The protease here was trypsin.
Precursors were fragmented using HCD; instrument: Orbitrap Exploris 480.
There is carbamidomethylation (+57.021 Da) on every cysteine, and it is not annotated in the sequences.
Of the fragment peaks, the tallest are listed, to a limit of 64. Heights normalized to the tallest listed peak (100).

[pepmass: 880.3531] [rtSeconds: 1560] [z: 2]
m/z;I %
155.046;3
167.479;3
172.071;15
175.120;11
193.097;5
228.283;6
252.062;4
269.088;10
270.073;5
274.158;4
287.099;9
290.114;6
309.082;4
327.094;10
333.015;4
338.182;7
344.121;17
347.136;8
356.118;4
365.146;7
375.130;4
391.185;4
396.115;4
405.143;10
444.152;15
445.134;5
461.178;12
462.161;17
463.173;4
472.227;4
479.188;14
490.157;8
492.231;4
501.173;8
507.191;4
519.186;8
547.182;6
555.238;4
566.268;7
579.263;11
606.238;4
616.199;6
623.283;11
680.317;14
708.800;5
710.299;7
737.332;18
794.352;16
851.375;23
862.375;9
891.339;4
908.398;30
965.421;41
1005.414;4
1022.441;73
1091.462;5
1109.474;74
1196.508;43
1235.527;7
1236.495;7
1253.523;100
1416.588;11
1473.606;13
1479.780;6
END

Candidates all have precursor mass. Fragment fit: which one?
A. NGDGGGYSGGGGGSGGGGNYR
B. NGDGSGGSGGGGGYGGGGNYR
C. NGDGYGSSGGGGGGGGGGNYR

Pick C, NGDGYGSSGGGGGGGGGGNYR.

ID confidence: high
Peak annotations: 175.120 = y1, 338.182 = y2, 566.268 = y5, 623.283 = y6, 680.317 = y7, 737.332 = y8, 794.352 = y9, 851.375 = y10, 908.398 = y11, 965.421 = y12, 1022.441 = y13, 1109.474 = y14, 555.238 = y14^2+, 1196.508 = y15, 1253.523 = y16, 1416.588 = y17, 708.800 = y17^2+, 1473.606 = y18, 172.071 = b2, 287.099 = b3, 344.121 = b4, 507.191 = b5, 1005.414 = y13-17, 1091.462 = y14-18, 1235.527 = y16-18, 1236.495 = y16-17, 155.046 = b2-17, 269.088 = b3-18, 270.073 = b3-17, 327.094 = b4-17, 490.157 = b5-17, 547.182 = b6-17, 479.188 = a5, 365.146 = internal GYGS